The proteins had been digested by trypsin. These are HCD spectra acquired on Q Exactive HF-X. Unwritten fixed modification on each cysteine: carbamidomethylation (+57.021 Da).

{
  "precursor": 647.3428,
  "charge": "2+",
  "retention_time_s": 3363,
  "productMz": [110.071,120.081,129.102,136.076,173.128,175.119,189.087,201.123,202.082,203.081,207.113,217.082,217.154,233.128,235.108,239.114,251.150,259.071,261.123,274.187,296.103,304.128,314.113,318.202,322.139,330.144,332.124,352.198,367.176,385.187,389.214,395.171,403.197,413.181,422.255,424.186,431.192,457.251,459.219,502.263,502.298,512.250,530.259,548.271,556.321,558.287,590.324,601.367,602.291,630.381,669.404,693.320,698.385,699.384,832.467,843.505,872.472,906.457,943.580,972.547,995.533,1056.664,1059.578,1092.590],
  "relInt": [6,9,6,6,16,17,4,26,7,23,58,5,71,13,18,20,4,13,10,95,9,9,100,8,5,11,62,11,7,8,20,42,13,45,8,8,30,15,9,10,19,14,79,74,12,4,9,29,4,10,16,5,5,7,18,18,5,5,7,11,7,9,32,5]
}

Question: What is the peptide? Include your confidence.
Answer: {"SFSEK[GG]VLDVR": "99%"}

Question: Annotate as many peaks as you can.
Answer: 120.08 imm F, 175.12 y1, 207.11 a2, 235.11 b2, 274.19 y2, 304.13 b3-H2O, 322.14 b3, 389.21 y3, 422.26 y6++, 459.22 int(SEK[GG]), 502.30 y4, 558.29 int(SEK[GG]V), 601.37 y5, 693.32 b5, 843.51 y6, 972.55 y7, 1059.58 y8
Likely also present: THLTIVPVVTSK, charge 2, m/z 647.89; its peaks: 239.11 b2, 352.20 b3, 630.38 y6, 943.58 y9, 1056.66 y10